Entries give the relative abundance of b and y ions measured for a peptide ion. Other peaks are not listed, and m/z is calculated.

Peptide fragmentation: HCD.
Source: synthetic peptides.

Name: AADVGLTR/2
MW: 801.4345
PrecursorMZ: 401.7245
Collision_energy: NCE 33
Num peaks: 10
143.081 410 b2
175.119 679 y1
258.108 440 b3
273.174 40 y5++
276.167 90 y2
389.251 90 y3
446.272 999 y4
545.341 529 y5
660.367 789 y6
731.405 150 y7

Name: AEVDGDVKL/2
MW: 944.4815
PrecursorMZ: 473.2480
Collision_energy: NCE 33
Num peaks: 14
132.102 50 y1
201.087 999 b2
260.197 500 y2
300.155 40 b3
323.674 10 y6++
359.265 250 y3
373.208 20 y7++
415.182 10 b4
474.292 30 y4
531.314 260 y5
587.231 20 b6
646.341 509 y6
745.409 539 y7
874.452 50 y8

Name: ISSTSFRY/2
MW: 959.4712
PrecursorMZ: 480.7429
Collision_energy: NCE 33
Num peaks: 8
182.081 140 y1
201.123 220 b2
338.182 30 y2
485.251 50 y3
572.283 170 y4
673.330 160 y5
760.362 729 y6
847.394 999 y7

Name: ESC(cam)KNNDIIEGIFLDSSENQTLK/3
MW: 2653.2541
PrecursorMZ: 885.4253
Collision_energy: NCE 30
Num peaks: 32
147.113 140 y1
217.082 20 b2
260.197 70 y2
361.245 120 y3
377.113 20 b3
424.664 70 b7++
481.206 120 b8++
489.303 40 y4
505.208 20 b4
537.748 70 b9++
602.269 80 b10++
603.346 170 y5
619.250 20 b5
630.780 450 b11++
641.320 50 y11++
687.322 110 b12++
732.389 150 y6
819.421 250 y7
848.320 170 b7
906.453 440 y8
961.404 330 b8
1021.480 999 y9
1074.488 150 b9
1134.564 599 y10
1203.531 60 b10
1260.552 270 b11
1281.632 639 y11
1373.637 100 b12
1394.716 40 y12
1451.738 120 y13
1520.705 30 b13
1580.780 60 y14

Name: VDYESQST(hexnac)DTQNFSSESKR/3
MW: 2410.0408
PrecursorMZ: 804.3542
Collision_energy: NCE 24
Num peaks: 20
175.119 170 y1
215.103 619 b2
378.166 440 b3
390.246 100 y3
507.209 450 b4
592.289 90 y10++
594.241 60 b5
693.353 90 y6
722.299 180 b6
801.866 80 y12++
809.331 50 b7
845.382 390 y13++
909.411 250 y14++
952.927 999 y15++
954.464 60 y8
1017.448 509 y16++
1082.522 60 y9
1098.980 719 y17++
1156.494 260 y18++
1183.570 330 y10

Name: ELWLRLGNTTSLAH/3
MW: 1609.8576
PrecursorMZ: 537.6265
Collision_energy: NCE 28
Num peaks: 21
156.077 490 y1
214.119 10 y4++
227.114 190 y2
243.134 150 b2
264.642 30 y5++
315.166 40 y6++
340.198 60 y3
427.230 290 y4
429.213 30 b3
528.278 240 y5
535.291 450 y10++
542.297 20 b4
591.833 639 y11++
592.825 50 b10++
629.325 90 y6
684.873 999 y12++
741.415 30 y13++
743.368 40 y7
800.390 40 y8
868.504 10 b7
913.474 20 y9

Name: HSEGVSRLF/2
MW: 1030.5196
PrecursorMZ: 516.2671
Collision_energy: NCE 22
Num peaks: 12
166.086 60 y1
225.098 839 b2
354.141 170 b3
377.186 100 b7++
411.162 40 b4
433.728 270 b8++
510.231 150 b5
522.303 150 y4
621.372 40 y5
678.393 340 y6
807.436 849 y7
894.468 999 y8

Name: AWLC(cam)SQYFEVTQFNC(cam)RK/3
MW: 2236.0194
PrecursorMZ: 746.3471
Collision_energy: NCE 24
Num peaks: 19
147.113 20 y1
258.124 749 b2
371.208 120 b3
531.238 20 b4
577.287 20 y4
591.290 10 y9++
664.824 40 y10++
724.356 50 y5
810.385 80 y12++
852.414 20 y6
853.901 420 y13++
933.917 839 y14++
953.462 50 y7
990.459 999 y15++
1052.531 20 y8
1083.498 10 y16++
1181.573 20 y9
1328.642 20 y10
1491.705 10 y11

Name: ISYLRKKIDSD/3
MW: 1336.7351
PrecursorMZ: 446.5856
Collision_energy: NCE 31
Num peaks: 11
134.045 20 y1
201.123 50 b2
221.077 40 y2
336.104 20 y3
445.285 50 b7++
487.785 30 y8++
569.317 200 y9++
577.283 40 y5
612.833 999 y10++
633.372 30 b5
889.562 20 b7

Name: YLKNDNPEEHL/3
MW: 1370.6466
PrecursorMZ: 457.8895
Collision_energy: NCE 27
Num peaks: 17
132.102 50 y1
269.161 150 y2
277.155 90 b2
312.653 879 y5++
317.663 50 b5++
374.685 40 b6++
398.203 130 y3
427.188 50 y7++
519.293 50 b4
527.246 150 y4
548.257 380 y9++
604.799 170 y10++
624.299 999 y5
634.320 350 b5
738.342 30 y6
748.362 180 b6
967.412 70 y8

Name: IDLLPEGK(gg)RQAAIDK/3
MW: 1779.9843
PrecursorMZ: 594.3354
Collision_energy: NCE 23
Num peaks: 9
229.118 110 b2
342.202 220 b3
455.286 70 b4
550.812 20 y9++
615.333 10 y10++
663.860 999 y11++
720.402 190 y12++
776.944 330 y13++
834.457 240 y14++

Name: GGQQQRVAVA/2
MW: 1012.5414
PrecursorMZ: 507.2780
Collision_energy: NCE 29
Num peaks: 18
115.050 50 b2
189.123 400 y2
243.109 120 b3
260.160 20 y3
328.167 60 b6++
371.167 70 b4
377.701 180 b7++
413.220 729 b8++
450.257 50 y8++
462.754 230 b9++
499.226 30 b5
515.330 120 y5
643.389 180 y6
655.327 160 b6
754.395 290 b7
771.447 250 y7
825.433 999 b8
924.501 40 b9